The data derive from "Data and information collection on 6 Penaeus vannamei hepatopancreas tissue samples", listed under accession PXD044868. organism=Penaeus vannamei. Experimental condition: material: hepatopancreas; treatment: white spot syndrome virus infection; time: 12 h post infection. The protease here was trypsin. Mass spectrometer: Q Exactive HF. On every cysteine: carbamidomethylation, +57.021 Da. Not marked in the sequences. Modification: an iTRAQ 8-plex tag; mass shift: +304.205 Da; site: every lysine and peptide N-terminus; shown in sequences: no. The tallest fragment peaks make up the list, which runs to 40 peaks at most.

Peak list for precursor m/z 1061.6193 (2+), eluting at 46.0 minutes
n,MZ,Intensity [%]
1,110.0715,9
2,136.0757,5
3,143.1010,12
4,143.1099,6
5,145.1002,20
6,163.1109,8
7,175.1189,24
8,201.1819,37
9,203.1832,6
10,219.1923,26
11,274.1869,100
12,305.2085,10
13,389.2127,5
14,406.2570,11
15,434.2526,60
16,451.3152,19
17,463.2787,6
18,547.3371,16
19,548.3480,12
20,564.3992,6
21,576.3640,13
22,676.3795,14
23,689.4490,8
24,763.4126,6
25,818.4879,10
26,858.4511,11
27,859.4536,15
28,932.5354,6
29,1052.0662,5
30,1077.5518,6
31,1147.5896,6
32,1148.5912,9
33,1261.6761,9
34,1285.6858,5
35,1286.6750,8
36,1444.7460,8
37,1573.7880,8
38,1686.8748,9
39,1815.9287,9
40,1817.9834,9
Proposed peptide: TGLLEGGPSAEIELK
Posterior probability: 90%
Calculated monoisotopic mass: 2121.2143 Da
Matched intensity: 15%
Bond coverage: 8 of 14
Order not shown by the fragments: P8-E13
Annotation:
- whole tag, 305.2085
- b(1), 406.2570
- y(1), 451.3152
- b(2), 463.2787
- y(2), 564.3992
- b(3), 576.3640
- b(4), 689.4490
- b(5), 818.4879
- b(7), 932.5354